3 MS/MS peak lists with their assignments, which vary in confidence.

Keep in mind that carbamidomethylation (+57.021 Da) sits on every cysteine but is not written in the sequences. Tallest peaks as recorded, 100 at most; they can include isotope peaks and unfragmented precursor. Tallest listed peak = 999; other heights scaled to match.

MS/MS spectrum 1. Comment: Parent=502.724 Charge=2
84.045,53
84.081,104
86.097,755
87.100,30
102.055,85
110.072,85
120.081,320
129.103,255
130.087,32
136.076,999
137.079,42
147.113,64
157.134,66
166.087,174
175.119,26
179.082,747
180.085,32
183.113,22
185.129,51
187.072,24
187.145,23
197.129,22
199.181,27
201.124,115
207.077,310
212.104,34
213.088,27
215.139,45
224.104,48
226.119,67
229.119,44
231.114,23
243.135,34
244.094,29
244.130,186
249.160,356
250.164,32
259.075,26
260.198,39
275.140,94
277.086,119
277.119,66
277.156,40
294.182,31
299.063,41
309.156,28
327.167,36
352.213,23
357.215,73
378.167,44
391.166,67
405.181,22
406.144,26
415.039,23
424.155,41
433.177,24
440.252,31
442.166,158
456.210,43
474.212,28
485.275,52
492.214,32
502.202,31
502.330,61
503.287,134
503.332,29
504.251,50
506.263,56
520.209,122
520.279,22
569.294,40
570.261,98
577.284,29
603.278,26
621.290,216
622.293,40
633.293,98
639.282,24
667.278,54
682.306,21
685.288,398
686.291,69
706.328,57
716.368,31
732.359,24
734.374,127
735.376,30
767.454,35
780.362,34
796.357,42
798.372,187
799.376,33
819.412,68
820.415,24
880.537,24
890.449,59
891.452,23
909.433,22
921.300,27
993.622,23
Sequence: [+42.0106]-YIDKM[+15.9949]EF at M+1 (90%)
Labelled peaks:
immonium E-H2O 84.045
immonium K-NH3 84.081
immonium L/I 86.097
immonium L/I 13C 87.100
immonium E 102.055
immonium F 120.081
immonium Y 136.076
immonium Y 13C 137.079
y1 166.087
y2-H2O 277.119
int. IDK 357.215
y3-CH4SO 378.167
int. DKM[+15.9949] 391.166
int. KM[+15.9949]E 405.181
y3-H2O 424.155
y3 442.166
int. IDKM[+15.9949] 504.251
y4-CH4SO 506.263
int. DKM[+15.9949]E 520.209
y4 570.261
y5-CH4SO 621.290
y5-CH4SO 13C 622.293
y5-H2O 667.278
y5 685.288
y5 13C 686.291
y6-CH4SO 734.374
y6-CH4SO 13C 735.376
y6-H2O 780.362
y6 798.372
y6 13C 799.376

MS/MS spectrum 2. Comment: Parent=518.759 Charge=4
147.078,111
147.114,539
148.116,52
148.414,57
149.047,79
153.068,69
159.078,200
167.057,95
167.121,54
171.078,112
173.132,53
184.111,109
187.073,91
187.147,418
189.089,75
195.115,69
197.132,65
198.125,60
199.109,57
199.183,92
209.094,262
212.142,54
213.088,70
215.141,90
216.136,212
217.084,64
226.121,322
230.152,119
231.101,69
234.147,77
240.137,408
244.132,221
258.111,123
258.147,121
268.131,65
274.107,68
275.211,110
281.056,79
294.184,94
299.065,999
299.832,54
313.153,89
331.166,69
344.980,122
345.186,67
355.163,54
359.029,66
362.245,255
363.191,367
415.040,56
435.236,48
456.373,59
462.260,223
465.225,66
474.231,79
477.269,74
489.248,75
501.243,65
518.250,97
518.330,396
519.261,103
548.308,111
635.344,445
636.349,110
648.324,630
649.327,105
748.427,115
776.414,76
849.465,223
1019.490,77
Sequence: TGKW[+15.9949]EDSTSTLTISADSKK at M+1 (99%)
Labelled peaks:
y1 147.114
y1 13C 148.116
b2 159.078
int. SAD 274.107
y2 275.211
int. DSK-H2O 313.153
int. DSK 331.166
y3 362.245
y4 477.269
b4 489.248
y5 548.308
y6 635.344
y6 13C 636.349
y7 748.427
y8 849.465

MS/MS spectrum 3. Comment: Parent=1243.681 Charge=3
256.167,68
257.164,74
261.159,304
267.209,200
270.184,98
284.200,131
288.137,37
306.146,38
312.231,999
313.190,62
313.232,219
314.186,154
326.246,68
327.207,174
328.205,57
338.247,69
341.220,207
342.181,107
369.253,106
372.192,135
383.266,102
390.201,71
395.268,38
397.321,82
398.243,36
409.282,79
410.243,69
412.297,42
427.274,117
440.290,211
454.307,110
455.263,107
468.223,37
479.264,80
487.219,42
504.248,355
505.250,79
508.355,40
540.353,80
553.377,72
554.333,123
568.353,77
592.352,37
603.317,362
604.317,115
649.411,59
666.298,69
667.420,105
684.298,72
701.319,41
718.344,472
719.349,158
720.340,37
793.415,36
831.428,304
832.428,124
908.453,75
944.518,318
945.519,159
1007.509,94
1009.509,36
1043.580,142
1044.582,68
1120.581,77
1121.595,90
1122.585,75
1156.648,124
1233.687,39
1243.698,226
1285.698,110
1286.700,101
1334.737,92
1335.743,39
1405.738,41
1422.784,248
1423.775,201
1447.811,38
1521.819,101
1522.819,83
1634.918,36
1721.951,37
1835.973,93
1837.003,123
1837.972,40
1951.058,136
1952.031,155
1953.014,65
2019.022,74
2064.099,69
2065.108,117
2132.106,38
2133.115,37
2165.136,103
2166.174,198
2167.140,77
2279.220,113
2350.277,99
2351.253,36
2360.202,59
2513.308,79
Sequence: unassigned

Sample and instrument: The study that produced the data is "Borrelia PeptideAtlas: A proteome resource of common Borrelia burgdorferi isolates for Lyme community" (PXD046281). Taxon: Borreliella burgdorferi. Proteome resource for common Borrelia burgdorferi isolates, built from total proteome, secretome and membrane proteome datasets of laboratory and infective isolates grown under different conditions. These runs cover B31 in stationary phase, surface-biotinylated membrane proteome of B31-5A4, and a high pH fractionated total proteome of B31-5A4.